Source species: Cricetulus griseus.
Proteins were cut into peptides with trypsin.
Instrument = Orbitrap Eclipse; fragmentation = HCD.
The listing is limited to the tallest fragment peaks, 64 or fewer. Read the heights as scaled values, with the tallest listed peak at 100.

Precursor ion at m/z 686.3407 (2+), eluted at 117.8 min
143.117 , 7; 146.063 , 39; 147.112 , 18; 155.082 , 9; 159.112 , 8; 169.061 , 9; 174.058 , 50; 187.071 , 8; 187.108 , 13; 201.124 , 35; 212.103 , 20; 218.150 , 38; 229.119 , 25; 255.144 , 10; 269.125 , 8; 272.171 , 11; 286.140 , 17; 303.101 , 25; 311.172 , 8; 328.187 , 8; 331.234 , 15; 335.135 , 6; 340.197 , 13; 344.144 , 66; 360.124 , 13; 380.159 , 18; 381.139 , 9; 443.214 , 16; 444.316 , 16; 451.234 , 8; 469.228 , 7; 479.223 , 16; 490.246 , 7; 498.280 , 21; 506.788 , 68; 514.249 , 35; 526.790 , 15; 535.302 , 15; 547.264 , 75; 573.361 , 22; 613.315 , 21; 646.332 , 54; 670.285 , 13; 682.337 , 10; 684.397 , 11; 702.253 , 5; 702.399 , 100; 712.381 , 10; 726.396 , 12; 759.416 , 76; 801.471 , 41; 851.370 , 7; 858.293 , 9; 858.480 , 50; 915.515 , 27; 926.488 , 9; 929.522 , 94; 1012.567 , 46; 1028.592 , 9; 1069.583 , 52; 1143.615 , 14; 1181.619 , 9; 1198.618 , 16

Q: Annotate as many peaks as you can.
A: 146.063 a1, 147.112 y1, 155.082 int GP, 169.061 int EG-H2O, 174.058 b1, 187.071 int EG, 201.124 y2-NH3, 212.103 int PN, 218.150 y2, 269.125 int GPN, 303.101 b2, 311.172 int PNV, 331.234 y3, 360.124 b3, 444.316 y4, 498.280 y9-NH3(2+), 506.788 y9(2+), 526.790 y10-NH3(2+), 535.302 y10(2+), 573.361 y5, 670.285 b6, 682.337 int PNVEEL, 684.397 y6-H2O, 702.399 y6, 801.471 y7, 915.515 y8, 1012.567 y9, 1069.583 y10, 1181.619 y11-NH3, 1198.618 y11

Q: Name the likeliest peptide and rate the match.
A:
  (+42.01)-MEGPNVEELLAK	0.99
Apparently also in the isolation window: DLDVAVLVGSMPR/2 at m/z 686.36, with 229.119 b2, 272.171 y2, 344.144 b3, 443.214 b4, 490.246 y4, 514.249 b5, 547.264 y5, 613.315 b6, 646.332 y6, 759.416 y7, 858.480 y8, 929.522 y9, 1028.592 y10, 1143.615 y11